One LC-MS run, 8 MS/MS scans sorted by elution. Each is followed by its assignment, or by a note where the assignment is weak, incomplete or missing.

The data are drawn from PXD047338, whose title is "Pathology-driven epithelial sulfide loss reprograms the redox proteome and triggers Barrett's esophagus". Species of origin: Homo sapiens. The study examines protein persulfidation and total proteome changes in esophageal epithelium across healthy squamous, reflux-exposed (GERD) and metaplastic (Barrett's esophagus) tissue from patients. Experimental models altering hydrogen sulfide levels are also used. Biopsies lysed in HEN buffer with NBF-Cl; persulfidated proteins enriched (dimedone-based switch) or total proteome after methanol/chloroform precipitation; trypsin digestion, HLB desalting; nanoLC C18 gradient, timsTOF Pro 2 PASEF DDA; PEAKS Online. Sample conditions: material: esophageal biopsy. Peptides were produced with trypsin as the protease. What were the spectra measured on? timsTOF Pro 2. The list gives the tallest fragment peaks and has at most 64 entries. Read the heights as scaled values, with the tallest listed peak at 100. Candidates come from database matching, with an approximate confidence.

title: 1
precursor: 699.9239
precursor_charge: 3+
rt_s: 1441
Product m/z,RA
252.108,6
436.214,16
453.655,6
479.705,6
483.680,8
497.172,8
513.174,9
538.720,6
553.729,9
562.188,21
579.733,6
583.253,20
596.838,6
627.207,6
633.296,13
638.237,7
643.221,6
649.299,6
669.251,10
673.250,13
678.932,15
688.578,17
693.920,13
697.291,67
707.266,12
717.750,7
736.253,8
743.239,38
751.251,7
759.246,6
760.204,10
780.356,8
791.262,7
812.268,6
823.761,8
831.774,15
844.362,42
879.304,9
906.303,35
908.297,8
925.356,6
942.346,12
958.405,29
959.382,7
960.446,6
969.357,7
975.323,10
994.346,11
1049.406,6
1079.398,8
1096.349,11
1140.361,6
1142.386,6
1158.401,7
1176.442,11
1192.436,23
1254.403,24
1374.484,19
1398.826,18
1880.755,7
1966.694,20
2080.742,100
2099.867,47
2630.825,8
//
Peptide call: GGHM(diox)DDGGYSMNFNM(ox)SSSR
Confidence: 30%
Other contenders: GGHMDDGGYSM(diox)NFNM(ox)SSSR (prob. 5%); something else (prob. 65%)
The doubt is over which residue is modified.
Measured neutral mass: 2096.750 Da
Annotated peaks under the best match: 252.11 (b3), 436.21 (y4), 479.71 (y8^2+), 579.73 (y10-18^2+), 583.25 (y5), 633.30 (y6-64), 693.92 (p-18^3+), 697.29 (y6), 759.25 (b8), 780.36 (y7-64), 831.77 (b15^2+), 844.36 (y7), 958.41 (y8), 1140.36 (b11), 1254.40 (b12), 1966.69 (y17-17)

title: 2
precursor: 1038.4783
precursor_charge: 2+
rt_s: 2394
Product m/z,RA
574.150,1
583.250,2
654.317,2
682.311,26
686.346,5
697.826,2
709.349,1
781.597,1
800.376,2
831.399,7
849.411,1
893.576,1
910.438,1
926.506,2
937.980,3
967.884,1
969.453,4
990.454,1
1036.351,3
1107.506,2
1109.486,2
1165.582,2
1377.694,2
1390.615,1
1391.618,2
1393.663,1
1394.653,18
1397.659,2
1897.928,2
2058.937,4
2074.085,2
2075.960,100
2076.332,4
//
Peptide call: GGQGDPAVPAQ(deam)QPADPSTPER
Confidence: 45%
Other contenders: GGQGDPAVPAQQ(deam)PADPSTPER (prob. 40%); something else (prob. 15%)
The doubt is over which residue is modified.
Measured neutral mass: 2074.942 Da
Annotated peaks under the best match: 583.25 (b7), 654.32 (a8), 682.31 (b8), 686.35 (y6), 697.83 (y13^2+), 831.40 (y16^2+), 969.45 (y9), 1107.51 (b12), 1390.62 (b15), 1391.62 (b15 isotope), 1394.65 (y13), 2075.96 (p)

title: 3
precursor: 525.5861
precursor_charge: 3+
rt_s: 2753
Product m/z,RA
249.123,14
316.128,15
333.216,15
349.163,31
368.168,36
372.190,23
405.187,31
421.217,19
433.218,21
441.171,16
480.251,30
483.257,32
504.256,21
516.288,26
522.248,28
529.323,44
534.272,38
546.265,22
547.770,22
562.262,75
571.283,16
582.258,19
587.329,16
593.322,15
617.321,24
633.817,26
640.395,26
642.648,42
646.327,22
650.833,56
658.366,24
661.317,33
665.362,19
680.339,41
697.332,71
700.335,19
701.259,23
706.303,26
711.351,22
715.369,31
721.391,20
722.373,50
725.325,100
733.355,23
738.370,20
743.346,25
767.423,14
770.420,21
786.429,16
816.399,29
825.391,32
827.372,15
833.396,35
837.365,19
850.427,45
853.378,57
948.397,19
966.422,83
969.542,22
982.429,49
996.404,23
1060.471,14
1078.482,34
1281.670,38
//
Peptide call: M(diox)LREYQELM(ox)SVK
Confidence: 85%
Other contenders: something else (prob. 15%)
Chemical formula: C66H111N17O23S2
Intensity explained: 37%
Measured neutral mass: 1573.736 Da
Annotated peaks: 249.12 (a2), 333.22 (y3), 433.22 (b3), 480.25 (y4), 504.26 (p-64^3+), 562.26 (b4), 593.32 (y5), 697.33 (a5), 706.30 (b11-17^2+), 722.37 (y6), 725.33 (b5), 786.43 (y7-64), 825.39 (a6), 833.40 (y7-17), 850.43 (y7), 853.38 (b6), 982.43 (b7), 1078.48 (b8-17)

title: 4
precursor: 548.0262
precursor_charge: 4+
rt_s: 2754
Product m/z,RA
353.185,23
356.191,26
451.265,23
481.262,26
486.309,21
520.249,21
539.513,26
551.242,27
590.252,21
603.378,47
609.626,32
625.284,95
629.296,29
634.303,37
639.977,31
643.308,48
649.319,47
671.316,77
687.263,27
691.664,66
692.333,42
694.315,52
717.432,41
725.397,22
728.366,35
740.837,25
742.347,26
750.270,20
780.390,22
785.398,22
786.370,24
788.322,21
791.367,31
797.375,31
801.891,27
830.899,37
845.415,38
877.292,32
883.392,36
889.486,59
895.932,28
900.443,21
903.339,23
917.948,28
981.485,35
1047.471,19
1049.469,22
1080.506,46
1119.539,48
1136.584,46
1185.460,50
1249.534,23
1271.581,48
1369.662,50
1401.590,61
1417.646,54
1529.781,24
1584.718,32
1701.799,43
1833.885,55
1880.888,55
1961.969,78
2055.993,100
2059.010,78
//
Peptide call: VQQLQISVDQHGDNLKNTK with an aluminium ion in place of three protons (+23.958 Da); the site is not settled
Confidence: 25%
Other contenders: something else (prob. 75%)
Measured neutral mass: 2188.076 Da
Annotated peaks: 356.19 (b3), 451.27 (b4-18), 603.38 (y5), 717.43 (y6), 889.49 (y8), 981.49 (y17^2+), 1136.58 (y10-18), 1833.89 (y16), 1961.97 (y17)

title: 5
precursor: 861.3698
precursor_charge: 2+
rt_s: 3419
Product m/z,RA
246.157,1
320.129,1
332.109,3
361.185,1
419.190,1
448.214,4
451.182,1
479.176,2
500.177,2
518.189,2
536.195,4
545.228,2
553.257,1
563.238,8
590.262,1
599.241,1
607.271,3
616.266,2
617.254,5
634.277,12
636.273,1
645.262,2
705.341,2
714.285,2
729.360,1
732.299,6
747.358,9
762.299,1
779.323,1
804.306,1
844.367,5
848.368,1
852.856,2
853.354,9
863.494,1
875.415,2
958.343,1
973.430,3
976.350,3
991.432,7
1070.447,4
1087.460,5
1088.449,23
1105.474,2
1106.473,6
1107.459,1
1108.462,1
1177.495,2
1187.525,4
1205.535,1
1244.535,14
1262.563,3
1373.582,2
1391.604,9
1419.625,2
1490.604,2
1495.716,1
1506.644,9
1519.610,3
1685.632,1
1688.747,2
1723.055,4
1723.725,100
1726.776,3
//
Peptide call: no reliable match
Measured neutral mass: 1720.725 Da

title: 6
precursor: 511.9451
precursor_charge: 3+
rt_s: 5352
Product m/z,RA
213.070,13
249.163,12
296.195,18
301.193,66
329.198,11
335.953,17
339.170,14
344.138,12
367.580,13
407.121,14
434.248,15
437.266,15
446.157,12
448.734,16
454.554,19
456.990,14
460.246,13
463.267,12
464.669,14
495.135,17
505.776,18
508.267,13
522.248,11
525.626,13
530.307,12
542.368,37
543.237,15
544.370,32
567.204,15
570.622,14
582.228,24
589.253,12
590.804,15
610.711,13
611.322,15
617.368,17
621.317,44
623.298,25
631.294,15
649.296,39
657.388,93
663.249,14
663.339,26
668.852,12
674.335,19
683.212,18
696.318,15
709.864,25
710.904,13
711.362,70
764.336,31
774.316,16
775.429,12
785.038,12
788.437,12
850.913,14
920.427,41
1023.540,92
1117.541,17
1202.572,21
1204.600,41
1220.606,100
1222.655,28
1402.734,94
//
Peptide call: ISIPDVDLDLKGPK plus an aluminium ion in place of three protons (+23.958 Da), site not determined
Confidence: 40%
Other contenders: something else (prob. 60%)
Measured neutral mass: 1532.813 Da
Annotated peaks: 296.20 (b3-18), 329.20 (y6^2+), 508.27 (b5-18), 542.37 (y5), 657.39 (y6), 764.34 (b7), 1220.61 (y11)

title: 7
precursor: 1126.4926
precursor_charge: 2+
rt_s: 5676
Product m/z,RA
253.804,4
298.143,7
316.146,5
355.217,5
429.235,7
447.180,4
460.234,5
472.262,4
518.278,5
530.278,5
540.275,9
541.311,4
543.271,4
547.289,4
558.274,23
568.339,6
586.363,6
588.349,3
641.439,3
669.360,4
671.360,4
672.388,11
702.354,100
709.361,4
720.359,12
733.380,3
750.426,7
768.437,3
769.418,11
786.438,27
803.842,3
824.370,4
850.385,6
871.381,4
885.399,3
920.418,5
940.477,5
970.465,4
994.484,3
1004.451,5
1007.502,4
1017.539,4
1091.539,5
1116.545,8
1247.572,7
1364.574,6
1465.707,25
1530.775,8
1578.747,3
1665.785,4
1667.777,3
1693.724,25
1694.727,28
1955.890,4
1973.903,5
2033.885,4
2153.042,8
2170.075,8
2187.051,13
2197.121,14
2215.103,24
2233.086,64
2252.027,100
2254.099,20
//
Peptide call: DTVLEPYADPYYDYEIER selected as M+1
Confidence: 30%
Other contenders: DTVLEPYADPYYDYEIER(cit) (prob. 5%); something else (prob. 65%)
The 1 Da shift has two readings: isotope or deamidation.
Measured neutral mass: 2250.971 Da (M+1 peak)
Annotated peaks under the best match: 298.14 (b3-18), 316.15 (b3), 429.24 (b4), 530.28 (a5), 540.28 (b5-18), 558.27 (b5), 709.36 (y5), 824.37 (y6), 1004.45 (b9), 1247.57 (y9), 1693.72 (y13), 1694.73 (y13 isotope)

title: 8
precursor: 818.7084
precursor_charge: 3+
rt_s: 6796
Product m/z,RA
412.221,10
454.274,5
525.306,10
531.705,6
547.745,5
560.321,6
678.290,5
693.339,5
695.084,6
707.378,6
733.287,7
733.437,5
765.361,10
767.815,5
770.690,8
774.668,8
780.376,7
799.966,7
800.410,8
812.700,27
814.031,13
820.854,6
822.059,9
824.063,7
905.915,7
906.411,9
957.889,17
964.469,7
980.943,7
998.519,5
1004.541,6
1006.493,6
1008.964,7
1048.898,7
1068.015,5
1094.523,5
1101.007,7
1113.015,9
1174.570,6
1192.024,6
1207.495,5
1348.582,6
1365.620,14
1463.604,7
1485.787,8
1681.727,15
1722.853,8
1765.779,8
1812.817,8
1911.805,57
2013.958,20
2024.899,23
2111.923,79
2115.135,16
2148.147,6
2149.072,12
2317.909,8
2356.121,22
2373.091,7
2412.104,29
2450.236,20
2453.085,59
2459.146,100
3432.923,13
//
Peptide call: AGTLSITEFADM(ox)LSGNAGGFRS(ph)R
Confidence: 40%
Other contenders: AGTLSITEFADM(ox)LS(ph)GNAGGFRSR (prob. 30%); something else (prob. 30%)
The doubt is over which residue is modified.
Measured neutral mass: 2453.103 Da
Annotated peaks under the best match: 412.22 (b5-18), 525.31 (b6-18), 767.82 (y14^2+), 812.70 (p-18^3+), 1113.02 (y20^2+), 1192.02 (y22^2+), 1348.58 (y12), 1365.62 (y13-98), 1463.60 (y13), 1681.73 (y15), 1911.81 (y17), 2013.96 (y19-98), 2024.90 (y18), 2111.92 (y19)